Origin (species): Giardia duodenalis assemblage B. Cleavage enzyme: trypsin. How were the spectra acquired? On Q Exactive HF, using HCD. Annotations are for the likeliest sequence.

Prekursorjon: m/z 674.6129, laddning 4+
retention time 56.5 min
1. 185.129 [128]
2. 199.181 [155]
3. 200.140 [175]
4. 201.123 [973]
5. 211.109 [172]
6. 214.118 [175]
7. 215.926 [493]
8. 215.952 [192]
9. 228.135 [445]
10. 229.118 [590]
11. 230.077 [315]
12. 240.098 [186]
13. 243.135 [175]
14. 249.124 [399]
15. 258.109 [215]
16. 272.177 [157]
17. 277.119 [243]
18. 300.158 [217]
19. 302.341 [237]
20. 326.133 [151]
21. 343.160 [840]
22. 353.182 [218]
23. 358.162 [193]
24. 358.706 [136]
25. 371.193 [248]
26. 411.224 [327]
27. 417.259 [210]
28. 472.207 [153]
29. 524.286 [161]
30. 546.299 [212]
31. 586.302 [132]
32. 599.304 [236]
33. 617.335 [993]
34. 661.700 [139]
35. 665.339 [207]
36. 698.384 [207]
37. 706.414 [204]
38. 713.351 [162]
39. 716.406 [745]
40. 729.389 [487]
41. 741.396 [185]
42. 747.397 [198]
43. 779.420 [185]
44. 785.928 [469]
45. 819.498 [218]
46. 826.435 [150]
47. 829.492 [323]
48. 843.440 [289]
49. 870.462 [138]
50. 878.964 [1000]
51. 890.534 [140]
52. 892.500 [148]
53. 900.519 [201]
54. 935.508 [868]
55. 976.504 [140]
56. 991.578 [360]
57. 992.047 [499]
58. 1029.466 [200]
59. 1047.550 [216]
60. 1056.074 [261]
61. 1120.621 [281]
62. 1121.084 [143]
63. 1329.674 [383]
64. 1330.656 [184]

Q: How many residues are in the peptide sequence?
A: The peptide has 24 residues.

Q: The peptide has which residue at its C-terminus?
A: Arginine, R.

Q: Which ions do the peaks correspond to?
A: 417.259 = y3, 546.299 = y4, 617.335 = y5, 716.406 = y6, 358.706 = y6++, 829.492 = y7, 900.519 = y8, 1329.674 = y12, 665.339 = y12++, 729.389 = y13++, 785.928 = y14++, 524.286 = y14+++, 843.440 = y15++, 878.964 = y16++, 586.302 = y16+++, 935.508 = y17++, 992.047 = y18++, 661.700 = y18+++, 1056.074 = y19++, 747.397 = y20+++, 228.135 = b2, 343.160 = b3, 713.351 = b6, 826.435 = b7, 698.384 = y6-H2O, 870.462 = y16-NH3++, 1047.550 = y19-NH3++, 211.109 = b2-NH3, 326.133 = b3-NH3, 200.140 = a2, 185.129 = IA internal, 201.123 = DL-CO internal, 229.118 = DL internal, 230.077 = ND internal, 240.098 = EQ-H2O internal, 243.135 = LE internal, 258.109 = EQ internal, 353.182 = LEQ-H2O internal, 358.162 = DLE internal, 371.193 = LEQ internal, 472.207 = NDLE internal

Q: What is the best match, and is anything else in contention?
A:
#1 INDLEQLIADIKGENEALVAENKR (confidence 99%)

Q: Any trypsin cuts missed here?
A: Cleavage did not occur after K12 and K23; the total is 2.

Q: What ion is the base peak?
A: m/z 878.964, ion y16++, the last 16 residues (ADIKGENEALVAENKR), charge 2+.

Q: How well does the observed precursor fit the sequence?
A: The theoretical value, m/z 674.6120, yields a relative error of +1.4 ppm.

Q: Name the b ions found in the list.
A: b2, b3, b6 and b7.